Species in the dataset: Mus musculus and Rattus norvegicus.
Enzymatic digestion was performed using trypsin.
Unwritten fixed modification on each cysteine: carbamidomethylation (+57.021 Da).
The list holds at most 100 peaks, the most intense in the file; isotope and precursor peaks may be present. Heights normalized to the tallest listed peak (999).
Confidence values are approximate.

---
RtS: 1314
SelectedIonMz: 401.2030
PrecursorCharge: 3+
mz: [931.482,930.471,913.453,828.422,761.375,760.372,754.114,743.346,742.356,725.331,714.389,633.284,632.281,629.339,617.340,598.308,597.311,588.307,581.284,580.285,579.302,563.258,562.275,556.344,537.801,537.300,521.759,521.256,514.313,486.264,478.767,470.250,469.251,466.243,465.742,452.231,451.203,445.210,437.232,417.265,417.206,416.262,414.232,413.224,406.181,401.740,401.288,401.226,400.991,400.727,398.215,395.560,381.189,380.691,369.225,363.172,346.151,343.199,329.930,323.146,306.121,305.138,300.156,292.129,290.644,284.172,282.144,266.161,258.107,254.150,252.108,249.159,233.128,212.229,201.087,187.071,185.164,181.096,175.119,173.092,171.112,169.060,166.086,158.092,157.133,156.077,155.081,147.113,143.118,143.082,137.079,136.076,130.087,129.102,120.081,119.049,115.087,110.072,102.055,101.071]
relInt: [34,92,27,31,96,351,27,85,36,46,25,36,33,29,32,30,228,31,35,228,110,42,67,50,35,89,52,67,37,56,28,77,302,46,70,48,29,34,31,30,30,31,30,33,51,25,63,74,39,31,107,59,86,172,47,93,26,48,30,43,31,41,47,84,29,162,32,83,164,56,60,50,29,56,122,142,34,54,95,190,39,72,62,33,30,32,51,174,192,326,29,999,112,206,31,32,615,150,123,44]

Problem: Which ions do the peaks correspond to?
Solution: 147.113: y1 +K, 284.172: y2 +H, 398.215: y3 +N, 469.251: y4 +A, 597.311: y5 +Q, 760.372: y6 +Y, 380.691: y6^2, 437.232: y7^2 +L, 930.471: y8 +G, 465.742: y8^2, 143.082: b2 +AA, 129.102: y1-H2O, 130.087: y1-NH3, 266.161: y2-H2O, 580.285: y5-NH3, 290.644: y5-NH3^2, 743.346: y6-NH3, 913.453: y8-NH3, 521.256: y9-H2O^2, 115.087: a2, 143.118: GL-CO internal, 169.060: EG-H2O internal, 171.112: GL internal, 173.092: AE-CO internal, 187.071: EG internal, 201.087: AE internal, 252.108: NH internal, 258.107: AEG internal, 282.144: EGL-H2O internal, 292.129: YQ internal, 300.156: EGL internal, 323.146: ANH internal, 451.203: QANH internal, 101.071: immonium Q, 102.055: immonium E, 110.072: immonium H, 136.076: immonium Y, 137.079: immonium Y iso1, 381.189: y6^2 iso1, 466.243: y8^2 iso1, 470.250: y4 iso1, 521.759: y9-H2O^2 iso1, 581.284: y5-NH3 iso1, 761.375: y6 iso1, 931.482: y8 iso1

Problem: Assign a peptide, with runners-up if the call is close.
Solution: AAEGLYQANHK - 99%

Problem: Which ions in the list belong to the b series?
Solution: b2.

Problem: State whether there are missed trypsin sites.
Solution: No.

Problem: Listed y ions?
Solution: y1, y2, y3, y4, y5, y6, y7 and y8.

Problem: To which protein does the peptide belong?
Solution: Metabotropic glycine receptor (Gpr158, D4A6L0, Rattus norvegicus), residues 1050 to 1060.